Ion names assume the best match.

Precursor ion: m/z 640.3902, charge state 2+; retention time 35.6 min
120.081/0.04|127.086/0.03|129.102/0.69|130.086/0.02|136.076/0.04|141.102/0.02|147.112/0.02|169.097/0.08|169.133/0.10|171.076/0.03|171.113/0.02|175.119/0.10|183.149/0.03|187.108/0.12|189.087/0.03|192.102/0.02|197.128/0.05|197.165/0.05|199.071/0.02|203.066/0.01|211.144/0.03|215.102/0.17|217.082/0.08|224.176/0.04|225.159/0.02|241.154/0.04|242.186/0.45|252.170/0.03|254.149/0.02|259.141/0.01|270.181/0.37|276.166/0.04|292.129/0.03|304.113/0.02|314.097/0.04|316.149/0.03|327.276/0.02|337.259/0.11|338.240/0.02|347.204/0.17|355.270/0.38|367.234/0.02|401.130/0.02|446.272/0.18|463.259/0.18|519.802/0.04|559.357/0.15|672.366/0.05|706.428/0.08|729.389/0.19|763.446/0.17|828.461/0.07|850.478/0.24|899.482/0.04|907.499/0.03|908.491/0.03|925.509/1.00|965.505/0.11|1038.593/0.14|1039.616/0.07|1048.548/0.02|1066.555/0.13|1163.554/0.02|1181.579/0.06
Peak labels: {"175.119": "y1", "446.272": "y4", "672.366": "y6", "729.389": "y7", "828.461": "y8", "925.509": "y9", "463.259": "y9^2", "1038.593": "y10", "519.802": "y10^2", "242.186": "b2", "355.270": "b3", "907.499": "y9-H2O", "908.491": "y9-NH3", "224.176": "b2-H2O", "225.159": "b2-NH3", "337.259": "b3-H2O", "338.240": "b3-NH3", "327.276": "a3", "169.133": "internal PV-CO", "171.113": "internal LG", "183.149": "internal IP-CO", "197.128": "internal PV", "211.144": "internal IP", "254.149": "internal PVG", "367.234": "internal IPVG"}
Proposed sequence: IKIPVGPETLGR
Posterior probability: 99%
Chemical formula: C58H102N16O16
Calculated mass: 1278.7660 Da
Error: -0.1 ppm
Explained intensity: 49%
Backbone bonds with an ion: 7 of 11
Protein match: ATP synthase F(1) complex catalytic subunit beta, mitochondrial (Atp5f1b, P56480)
Location: 132-143

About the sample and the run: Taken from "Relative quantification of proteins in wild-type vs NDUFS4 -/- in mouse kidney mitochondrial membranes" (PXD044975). organism=Mus musculus. Conditions of this sample: material: kidney mitochondrial membranes; genotype: Ndufs4 knockout (-/-); health: Leigh syndrome model; time: age 4-5 weeks. The digesting enzyme was trypsin. Instrument: Q Exactive HF; fragmentation: HCD.